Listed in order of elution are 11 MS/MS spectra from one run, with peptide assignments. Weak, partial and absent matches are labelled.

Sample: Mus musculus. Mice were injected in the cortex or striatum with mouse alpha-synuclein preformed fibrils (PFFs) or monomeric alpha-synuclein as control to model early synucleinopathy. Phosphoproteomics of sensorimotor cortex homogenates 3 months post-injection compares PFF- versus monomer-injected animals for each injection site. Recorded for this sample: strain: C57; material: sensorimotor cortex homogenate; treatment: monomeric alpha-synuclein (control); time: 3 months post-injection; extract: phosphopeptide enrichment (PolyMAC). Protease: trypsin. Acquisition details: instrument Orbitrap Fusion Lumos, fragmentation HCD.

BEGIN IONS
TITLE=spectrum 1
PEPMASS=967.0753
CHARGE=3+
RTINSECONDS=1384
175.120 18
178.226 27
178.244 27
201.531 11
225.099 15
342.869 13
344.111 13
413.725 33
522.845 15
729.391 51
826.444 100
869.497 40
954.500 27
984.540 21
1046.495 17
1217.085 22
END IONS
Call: S(ph)NS(ph)PENRVPTQQSEDDQPPEEAKR selected as M+1 - very low; else SNS(ph)PENRVPTQQS(ph)EDDQPPEEAKR selected as M+1 - very low; else SNS(ph)PENRVPT(ph)QQSEDDQPPEEAKR selected as M+1 - very low; else S(ph)NSPENRVPTQQS(ph)EDDQPPEEAKR selected as M+1 - very low
Fragment annotation for the first candidate: y7 = 826.444, y6 = 729.391, y7(2+) = 413.725, y8 = 954.500, y1 = 175.120

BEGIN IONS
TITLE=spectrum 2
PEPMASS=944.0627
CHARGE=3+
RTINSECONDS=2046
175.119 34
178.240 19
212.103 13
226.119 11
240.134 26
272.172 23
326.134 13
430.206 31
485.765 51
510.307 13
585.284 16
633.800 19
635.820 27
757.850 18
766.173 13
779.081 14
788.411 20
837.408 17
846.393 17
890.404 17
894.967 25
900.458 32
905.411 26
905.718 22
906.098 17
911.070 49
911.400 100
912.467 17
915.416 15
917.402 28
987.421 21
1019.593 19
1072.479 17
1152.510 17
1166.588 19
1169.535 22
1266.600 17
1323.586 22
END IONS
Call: RSADC(cam)S(ph)VQTDDEDNADWEQPVRR selected as M+1 - low; else RSADC(cam)SVQT(ph)DDEDNADWEQPVRR selected as M+1 - very low; else RS(ph)ADC(cam)SVQTDDEDNADWEQPVRR selected as M+1 - very low
Fragment annotation for the first candidate: precursor-H3PO4(3+)+i = 911.400, y7(2+) = 485.765, precursor-H3PO4(3+) = 911.070, y1 = 175.119, b4 = 430.206, y10(2+) = 635.820, y16(2+) = 987.421, y12(2+) = 757.850, y4-NH3 = 510.307

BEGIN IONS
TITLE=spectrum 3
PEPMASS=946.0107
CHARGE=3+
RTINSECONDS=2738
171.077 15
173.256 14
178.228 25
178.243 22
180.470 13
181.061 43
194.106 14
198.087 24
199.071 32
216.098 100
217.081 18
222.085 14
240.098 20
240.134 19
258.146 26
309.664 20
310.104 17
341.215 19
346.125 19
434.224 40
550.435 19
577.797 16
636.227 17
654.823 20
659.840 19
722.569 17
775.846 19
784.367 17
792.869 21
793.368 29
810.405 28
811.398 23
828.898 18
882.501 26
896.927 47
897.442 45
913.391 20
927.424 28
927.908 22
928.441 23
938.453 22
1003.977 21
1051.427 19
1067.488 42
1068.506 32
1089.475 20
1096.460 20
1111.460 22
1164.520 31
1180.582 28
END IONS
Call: SQS(ph)EEQS(ph)EAS(ph)SEHLEQFTQSAEK - very low; else SQS(ph)EEQS(ph)EASS(ph)EHLEQFTQSAEK - very low; else SQSEEQS(ph)EAS(ph)S(ph)EHLEQFTQSAEK - very low; else SQS(ph)EEQSEAS(ph)S(ph)EHLEQFTQSAEK - very low
Fragment annotation for the first candidate: b2 = 216.098, y9 = 1067.488, y4 = 434.224, b2-NH3 = 199.071, y7-NH3 = 793.368, y10 = 1180.582, y7 = 810.405, y2-H2O = 258.146, b2-H2O = 198.087, y8 = 938.453

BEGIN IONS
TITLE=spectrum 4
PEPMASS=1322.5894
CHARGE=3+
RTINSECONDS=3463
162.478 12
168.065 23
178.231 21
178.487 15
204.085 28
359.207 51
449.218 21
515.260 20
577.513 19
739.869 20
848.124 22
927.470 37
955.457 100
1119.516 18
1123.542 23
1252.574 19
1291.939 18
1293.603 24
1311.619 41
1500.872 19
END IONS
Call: SRGEHSSTLPASTPSYTSGTSPTSLSSLEEDSDSS(ph)PSR selected as M+1 - low
Fragment annotation: b9 = 955.457, y3 = 359.207, b13 = 1311.619, a9 = 927.470, b13-H2O = 1293.603, b11 = 1123.542, y5-H3PO4 = 515.260

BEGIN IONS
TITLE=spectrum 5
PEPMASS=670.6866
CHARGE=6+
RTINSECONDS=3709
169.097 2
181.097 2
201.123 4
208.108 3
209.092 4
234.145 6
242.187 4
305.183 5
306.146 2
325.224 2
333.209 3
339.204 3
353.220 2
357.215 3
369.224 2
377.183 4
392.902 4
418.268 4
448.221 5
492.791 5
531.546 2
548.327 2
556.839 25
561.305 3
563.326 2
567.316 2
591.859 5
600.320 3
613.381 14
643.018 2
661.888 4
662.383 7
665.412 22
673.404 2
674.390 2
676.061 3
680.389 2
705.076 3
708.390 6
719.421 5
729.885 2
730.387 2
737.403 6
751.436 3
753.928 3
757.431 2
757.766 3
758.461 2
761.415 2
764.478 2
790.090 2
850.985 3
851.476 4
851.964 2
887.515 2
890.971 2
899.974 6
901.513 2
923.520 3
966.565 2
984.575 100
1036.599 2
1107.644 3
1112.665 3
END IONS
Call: QPPAALIKPASS(ph)PPSQSASPVKPPS(ph)PGTPALHVPAKPPR selected as M+1 - very low; else QPPAALIKPASSPPSQSAS(ph)PVKPPS(ph)PGTPALHVPAKPPR selected as M+1 - very low; else QPPAALIKPAS(ph)SPPSQSASPVKPPS(ph)PGTPALHVPAKPPR selected as M+1 - very low; else QPPAALIKPASSPPSQS(ph)ASPVKPPS(ph)PGTPALHVPAKPPR selected as M+1 - very low
Fragment annotation for the first candidate: y6 = 665.412, y13-NH3(2+) = 662.383, y20(3+) = 708.390, y17(2+) = 899.974, y21(3+) = 737.403, y11(2+) = 591.859, y14(2+) = 719.421, b5-NH3 = 448.221, y13-H2O(2+) = 661.888, b2-NH3 = 209.092, b4-NH3 = 377.183, b6-NH3 = 561.305, y17-H3PO4(2+) = 850.985, y17(3+) = 600.320, y6(2+) = 333.209, b2-H2O = 208.108, y15-H3PO4(2+) = 753.928, PVK internal = 325.224, b7-NH3 = 674.390, b7-H2O = 673.404, PAAL internal = 353.220, y23(3+) = 790.090, b3-NH3 = 306.146, y7 = 764.478, y18(3+) = 643.018, y17-H2O(2+) = 890.971, y3 = 369.224

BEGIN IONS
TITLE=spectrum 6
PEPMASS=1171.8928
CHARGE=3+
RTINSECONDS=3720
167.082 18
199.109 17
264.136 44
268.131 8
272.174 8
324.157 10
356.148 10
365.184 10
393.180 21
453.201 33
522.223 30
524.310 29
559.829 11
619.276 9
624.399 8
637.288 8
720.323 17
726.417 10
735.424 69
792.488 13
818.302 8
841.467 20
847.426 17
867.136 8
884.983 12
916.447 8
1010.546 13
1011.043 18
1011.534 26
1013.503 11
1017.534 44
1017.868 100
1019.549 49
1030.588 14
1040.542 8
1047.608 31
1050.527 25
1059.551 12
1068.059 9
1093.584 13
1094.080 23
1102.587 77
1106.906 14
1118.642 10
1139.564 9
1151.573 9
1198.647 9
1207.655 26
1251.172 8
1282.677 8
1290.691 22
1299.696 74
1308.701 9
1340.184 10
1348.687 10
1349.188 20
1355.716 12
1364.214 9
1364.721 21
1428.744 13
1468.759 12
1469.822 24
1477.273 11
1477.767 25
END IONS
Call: TPS(ph)PPEEPSPLPSPT(ph)ASPN(deam)HTLAPASPAPVRPR - high
Fragment annotation: y22-H3PO4(2+) = 1102.587, y26-H3PO4(2+) = 1299.696, y14(2+) = 735.424, PPEE internal = 453.201, y10 = 1047.608, y10(2+) = 524.310, y24-H3PO4(2+) = 1207.655, y20-H2O(2+) = 1050.527, y29-H3PO4(2+)+i = 1477.767, y27-H3PO4(2+)+i = 1364.721, y26(2+)+i = 1349.188, y16(2+) = 841.467, y20-H3PO4(2+)+i = 1011.043, b2 = 199.109, b7-H3PO4 = 720.323, y10-NH3 = 1030.588, y7 = 792.488, y28-H3PO4(2+) = 1428.744, y20-H3PO4(2+) = 1010.546, y17(2+) = 884.983, y11(2+) = 559.829, y29-H3PO4(2+) = 1477.273, y14-H2O(2+) = 726.417, PPE internal = 324.157, y26(2+) = 1348.687, y11 = 1118.642, PEE internal = 356.148, b4-H3PO4 = 365.184, y26-NH3(2+) = 1340.184, y27-H3PO4(2+) = 1364.214, y22(2+) = 1151.573, b7 = 818.302, y5 = 624.399, PPEEPS internal = 637.288, y25-H3PO4(2+) = 1251.172, b3-H3PO4 = 268.131, y2 = 272.174

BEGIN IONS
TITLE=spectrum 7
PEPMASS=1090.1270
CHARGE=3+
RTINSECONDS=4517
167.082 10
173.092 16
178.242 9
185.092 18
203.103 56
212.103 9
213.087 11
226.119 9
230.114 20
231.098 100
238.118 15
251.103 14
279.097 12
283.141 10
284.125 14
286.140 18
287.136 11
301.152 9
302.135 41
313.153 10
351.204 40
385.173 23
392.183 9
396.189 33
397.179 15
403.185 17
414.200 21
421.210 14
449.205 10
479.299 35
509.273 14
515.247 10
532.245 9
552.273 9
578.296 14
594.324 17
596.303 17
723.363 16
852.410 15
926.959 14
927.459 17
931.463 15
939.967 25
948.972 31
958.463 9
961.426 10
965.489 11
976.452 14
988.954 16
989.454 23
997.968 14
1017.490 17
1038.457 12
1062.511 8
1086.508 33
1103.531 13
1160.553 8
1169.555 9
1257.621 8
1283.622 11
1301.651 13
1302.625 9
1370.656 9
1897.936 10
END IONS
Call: TEATQGLDYVPS(ph)AGTIS(ph)PTS(ph)SLEEDKGFK - very low; else TEATQGLDYVPSAGTIS(ph)PTS(ph)S(ph)LEEDKGFK - very low; else TEATQGLDYVPS(ph)AGTIS(ph)PTSS(ph)LEEDKGFK - very low; else TEATQGLDYVPSAGTIS(ph)PT(ph)SS(ph)LEEDKGFK - very low
Fragment annotation for the first candidate: b2 = 231.098, a2 = 203.103, b3 = 302.135, y3 = 351.204, y4 = 479.299, b4-H2O = 385.173, QGLD internal = 414.200, AGT internal = 230.114, GLD internal = 286.140, y5 = 594.324, b4 = 403.185, y6 = 723.363, y7 = 852.410, b3-H2O = 284.125, b2-H2O = 213.087, TQG internal = 287.136, y8 = 965.489, b9-H2O = 961.426, ATQ-H2O internal = 283.141, GLDY internal = 449.205, AGT-H2O internal = 212.103, ATQ internal = 301.152, LDY internal = 392.183

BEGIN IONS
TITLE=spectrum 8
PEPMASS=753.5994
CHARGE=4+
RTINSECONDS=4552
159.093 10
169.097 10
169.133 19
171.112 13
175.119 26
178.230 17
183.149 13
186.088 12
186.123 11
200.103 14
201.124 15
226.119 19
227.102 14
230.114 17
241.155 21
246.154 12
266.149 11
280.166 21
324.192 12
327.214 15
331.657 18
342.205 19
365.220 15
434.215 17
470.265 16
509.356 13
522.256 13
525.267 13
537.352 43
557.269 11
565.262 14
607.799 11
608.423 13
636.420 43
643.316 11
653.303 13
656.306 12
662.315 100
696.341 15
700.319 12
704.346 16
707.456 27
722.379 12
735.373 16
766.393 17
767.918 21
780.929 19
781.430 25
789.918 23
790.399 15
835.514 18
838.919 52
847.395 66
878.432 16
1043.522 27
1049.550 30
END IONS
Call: GRIPIVAQNSEEES(ph)PLS(ph)PVGQPMGMAR selected as M+1 - low; else GRIPIVAQNS(ph)EEES(ph)PLSPVGQPMGMAR selected as M+1 - very low; else GRIPIVAQNS(ph)EEESPLS(ph)PVGQPMGMAR selected as M+1 - very low
Fragment annotation for the first candidate: y6 = 662.315, y8 = 847.395, b6 = 636.420, b5 = 537.352, y10 = 1043.522, b7 = 707.456, y1 = 175.119, QP internal = 226.119, b8 = 835.514, y6(2+) = 331.657, y4 = 434.215, b3 = 327.214, AQ internal = 200.103, y5 = 565.262, VA internal = 171.112, y12-H2O(2+) = 653.303, a5 = 509.356, y10(2+) = 522.256, a6 = 608.423, GQ internal = 186.088, y2 = 246.154

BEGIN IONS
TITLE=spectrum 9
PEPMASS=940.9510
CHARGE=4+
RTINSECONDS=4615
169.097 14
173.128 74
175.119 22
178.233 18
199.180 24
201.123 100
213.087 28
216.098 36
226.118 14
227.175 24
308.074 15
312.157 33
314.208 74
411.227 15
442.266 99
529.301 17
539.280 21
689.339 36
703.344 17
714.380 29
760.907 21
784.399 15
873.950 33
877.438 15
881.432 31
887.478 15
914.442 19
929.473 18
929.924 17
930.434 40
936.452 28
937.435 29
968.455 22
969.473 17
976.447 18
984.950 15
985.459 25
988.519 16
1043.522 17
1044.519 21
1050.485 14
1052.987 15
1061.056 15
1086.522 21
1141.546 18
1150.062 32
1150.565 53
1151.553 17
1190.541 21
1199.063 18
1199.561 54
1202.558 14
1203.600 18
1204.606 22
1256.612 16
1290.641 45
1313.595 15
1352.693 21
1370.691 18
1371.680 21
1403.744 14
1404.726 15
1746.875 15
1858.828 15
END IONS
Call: SLLLADSNGYTNLPDVVQPSHS(ph)PTEN(deam)SKGQSPPTK selected as M+1 - low; else SLLLADSNGYTNLPDVVQ(deam)PSHS(ph)PTENSKGQSPPTK selected as M+1 - very low; else SLLLADSN(deam)GYTNLPDVVQPSHS(ph)PTENSKGQSPPTK selected as M+1 - very low
Fragment annotation for the first candidate: b2 = 201.123, y4 = 442.266, b3 = 314.208, a2 = 173.128, y22(2+) = 1199.561, y22-H3PO4(2+) = 1150.565, PDV internal = 312.157, y17-H3PO4(2+) = 881.432, y7 = 714.380, precursor-NH3(4+) = 936.452, y13 = 1371.680, y22-H2O(2+) = 1190.541, PDVVQ internal = 539.280, y5 = 529.301, y12-H2O = 1256.612, PDVV internal = 411.227

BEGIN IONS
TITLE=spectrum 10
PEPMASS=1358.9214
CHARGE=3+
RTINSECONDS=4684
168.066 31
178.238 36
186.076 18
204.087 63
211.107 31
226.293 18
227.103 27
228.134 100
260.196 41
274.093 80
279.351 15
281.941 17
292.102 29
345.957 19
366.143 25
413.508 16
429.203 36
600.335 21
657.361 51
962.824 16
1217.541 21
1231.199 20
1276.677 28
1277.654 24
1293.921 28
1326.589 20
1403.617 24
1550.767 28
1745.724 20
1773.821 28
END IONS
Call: ASAPEKLS(ph)DGEYIS(ph)DGEEGEDAITGDTDKYLGPQDLK selected as M+1 - very low; else ASAPEKLS(ph)DGEY(ph)ISDGEEGEDAITGDTDKYLGPQDLK selected as M+1 - very low; else AS(ph)APEKLSDGEYIS(ph)DGEEGEDAITGDTDKYLGPQDLK selected as M+1 - very low; else AS(ph)APEKLS(ph)DGEYISDGEEGEDAITGDTDKYLGPQDLK selected as M+1 - very low
Fragment annotation for the first candidate: y6 = 657.361, y2 = 260.196, y14 = 1550.767, y11 = 1277.654, y5 = 600.335, y31(2+) = 1745.724

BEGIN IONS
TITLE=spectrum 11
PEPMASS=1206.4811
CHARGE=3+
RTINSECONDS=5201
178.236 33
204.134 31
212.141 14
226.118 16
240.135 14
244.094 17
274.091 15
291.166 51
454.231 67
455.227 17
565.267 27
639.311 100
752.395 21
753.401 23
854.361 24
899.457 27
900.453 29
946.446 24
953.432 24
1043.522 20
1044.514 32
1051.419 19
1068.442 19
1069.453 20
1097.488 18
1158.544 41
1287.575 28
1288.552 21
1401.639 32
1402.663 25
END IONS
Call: KEDS(ph)DDS(ph)LVDYGEGVN(deam)GQFNEDGSFIGQYSGK - low; else KEDS(ph)DDS(ph)LVDYGEGVNGQFNEDGSFIGQYSGK selected as M+1 - very low; else KEDSDDS(ph)LVDY(ph)GEGVNGQFNEDGSFIGQYSGK selected as M+1 - very low; else KEDS(ph)DDSLVDY(ph)GEGVNGQFNEDGSFIGQYSGK selected as M+1 - very low
Fragment annotation for the first candidate: y6 = 639.311, y4 = 454.231, y3 = 291.166, y11 = 1158.544, y13 = 1401.639, y2 = 204.134, y8+i = 900.453, y12 = 1287.575, y8 = 899.457, y5-NH3 = 565.267, y7 = 752.395, y10 = 1043.522, b9-H3PO4 = 1051.419, NE internal = 244.094, b2-H2O = 240.135